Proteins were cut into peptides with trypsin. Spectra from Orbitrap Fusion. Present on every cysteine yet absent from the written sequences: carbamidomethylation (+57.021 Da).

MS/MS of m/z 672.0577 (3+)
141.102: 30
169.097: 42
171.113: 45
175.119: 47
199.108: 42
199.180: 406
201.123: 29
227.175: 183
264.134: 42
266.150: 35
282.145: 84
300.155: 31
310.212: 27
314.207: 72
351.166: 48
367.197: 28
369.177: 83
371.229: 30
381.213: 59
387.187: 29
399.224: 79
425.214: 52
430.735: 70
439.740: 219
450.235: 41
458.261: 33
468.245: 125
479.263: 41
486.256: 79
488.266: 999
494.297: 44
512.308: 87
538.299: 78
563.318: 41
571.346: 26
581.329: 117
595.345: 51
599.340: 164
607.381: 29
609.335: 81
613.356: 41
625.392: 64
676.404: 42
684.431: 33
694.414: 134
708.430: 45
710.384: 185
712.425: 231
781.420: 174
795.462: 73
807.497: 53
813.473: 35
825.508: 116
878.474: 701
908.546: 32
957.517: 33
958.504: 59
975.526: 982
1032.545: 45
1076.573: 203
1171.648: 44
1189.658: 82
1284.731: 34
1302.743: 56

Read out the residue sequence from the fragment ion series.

The 3+ precursor ion, m/z 672.0577, has neutral mass 2013.151 Da.

y ladder from the C-terminus, baseline water + proton = 19.018:
y1 175.119: +156.101 = R
y3 425.214: +250.095 = a gap that could be S + Y
y4 538.299: +113.085 = L/I
y5 609.335: +71.036 = A
y6 710.384: +101.049 = T
y7 781.420: +71.036 = A
y8 878.474: +97.054 = P
y9 975.526: +97.052 = P
y10 1076.573: +101.047 = T
y11 1189.658: +113.085 = L/I
y12 1302.743: +113.085 = L/I
From the last y ion to the whole peptide (MH+): 711.42 = a gap of unknown composition

Series: b; read from: N-terminus; start: a proton (1.007):
b2 227.175: +226.168 = tentatively L/I + L/I
b3 314.207: +87.032 = S
b5 512.308: +198.101 = a gap that could be P + T
b6 613.356: +101.048 = T
b7 712.425: +99.069 = V
b8 825.508: +113.083 = L/I

What the steps support is {226.168}S{198.101}TVLLTPPATAL{250.095}R; they leave the rest open. L is written for L/I.

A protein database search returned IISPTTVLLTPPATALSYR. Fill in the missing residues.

Gap 226.168 -> II (226.168)
Gap 198.101 -> PT (198.100)
Gap 250.095 -> SY (250.095)
Total: 2013.151 Da calculated, 2013.151 Da from the precursor.

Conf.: secure
Ions assigned: 488.266 = y9++ | 975.526 = y9 | 878.474 = y8 | 199.180 = a2 | 712.425 = b7 | 439.740 = y8++ | 1076.573 = y10 | 710.384 = y6 | 227.175 = b2 | 781.420 = y7 | 694.414 = b7-H2O | 825.508 = b8 | 512.308 = b5 | 282.145 = int PTT-H2O | 1189.658 = y11 | 609.335 = y5 | 399.224 = int ISPT | 538.299 = y4 | 314.207 = b3 | 430.735 = y8-H2O++ | 625.392 = int PTTVLL | 958.504 = y9-NH3 | 1302.743 = y12 | 807.497 = b8-H2O | 425.214 = y3 | 595.345 = b6-H2O | 175.119 = y1 | 171.113 = int PT-CO | 1171.648 = y11-H2O | 494.297 = b5-H2O | 199.108 = int PT | 169.097 = int PA | 613.356 = b6 | 479.263 = y9-H2O++ | 266.150 = int PPA | 1284.731 = y12-H2O | 684.431 = a7 | 957.517 = y9-H2O | 300.155 = int PTT | 141.102 = int PA-CO | 201.123 = int IS | 387.187 = int SPTT | 367.197 = int TPPA